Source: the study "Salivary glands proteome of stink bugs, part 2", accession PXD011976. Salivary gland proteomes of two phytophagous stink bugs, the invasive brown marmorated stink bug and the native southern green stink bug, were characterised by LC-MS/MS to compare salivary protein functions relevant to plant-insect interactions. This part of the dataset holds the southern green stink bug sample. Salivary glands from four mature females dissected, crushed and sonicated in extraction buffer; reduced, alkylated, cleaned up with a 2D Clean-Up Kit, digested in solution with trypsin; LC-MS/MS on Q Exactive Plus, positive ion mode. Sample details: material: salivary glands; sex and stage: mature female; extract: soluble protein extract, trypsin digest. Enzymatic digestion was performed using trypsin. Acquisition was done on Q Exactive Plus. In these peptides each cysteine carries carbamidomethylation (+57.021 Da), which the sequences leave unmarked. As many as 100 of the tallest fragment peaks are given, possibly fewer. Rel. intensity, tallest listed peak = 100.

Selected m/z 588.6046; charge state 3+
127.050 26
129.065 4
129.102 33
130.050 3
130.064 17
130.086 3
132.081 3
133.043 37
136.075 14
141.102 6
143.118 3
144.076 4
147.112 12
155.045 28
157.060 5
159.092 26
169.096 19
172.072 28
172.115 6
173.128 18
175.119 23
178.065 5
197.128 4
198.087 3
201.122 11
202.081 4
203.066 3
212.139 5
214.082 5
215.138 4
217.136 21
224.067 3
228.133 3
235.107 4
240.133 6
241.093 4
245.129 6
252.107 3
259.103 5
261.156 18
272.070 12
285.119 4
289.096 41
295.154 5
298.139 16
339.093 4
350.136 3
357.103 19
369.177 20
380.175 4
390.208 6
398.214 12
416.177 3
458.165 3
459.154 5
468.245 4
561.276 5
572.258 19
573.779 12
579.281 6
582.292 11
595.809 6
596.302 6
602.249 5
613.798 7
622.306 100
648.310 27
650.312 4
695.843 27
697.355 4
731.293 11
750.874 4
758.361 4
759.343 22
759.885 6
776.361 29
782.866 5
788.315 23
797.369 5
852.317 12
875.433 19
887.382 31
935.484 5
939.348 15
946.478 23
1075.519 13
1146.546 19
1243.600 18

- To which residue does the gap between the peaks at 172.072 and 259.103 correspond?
  Delta = 87.031; match: serine (S) (residue mass 87.032).

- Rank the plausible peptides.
  GNSDFPAEAVQSYHNK, very strong

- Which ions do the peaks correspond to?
  y11²⁺ at 622.306 | y1-H2O at 129.102 | y6 at 776.361 | b2-NH3 at 155.045 | b2 at 172.072 | y5 at 648.310 | y12²⁺ at 695.843 | y8 at 946.478 | y6-NH3 at 759.343 | PAEA internal at 369.177 | PA internal at 169.096 | b4-NH3 at 357.103 | y10 at 1146.546 | y7 at 875.433 | y2 at 261.156 | y11 at 1243.600 | PAE internal at 298.139 | Imm-Y at 136.075 | y9 at 1075.519 | y3 at 398.214 | y1 at 147.112 | y10²⁺ at 573.779 | y11-NH3²⁺ at 613.798 | PAEAVQ internal at 596.302 | FP internal at 245.129 | PA-CO internal at 141.102 | y4 at 561.276 | b3 at 259.103 | y6-H2O at 758.361 | PAEAV internal at 468.245 | NS internal at 202.081 | b3-H2O at 241.093 | a2 at 144.076 | y6-NH3²⁺ at 380.175 | SDF internal at 350.136 | SD internal at 203.066 | VQ internal at 228.133 | HN internal at 252.107 | y1-NH3 at 130.086

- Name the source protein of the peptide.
  Death-associated protein 1 (NEZAVI_LOCUS3767, A0A9P0EFV4), residues 66 to 81.

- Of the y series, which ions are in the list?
  y1, y2, y3, y4, y5, y6, y7, y8, y9, y10, y11 and y12.

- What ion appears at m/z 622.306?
  At m/z 622.306: y11²⁺, corresponding to the last 11 residues (PAEAVQSYHNK), charge 2+.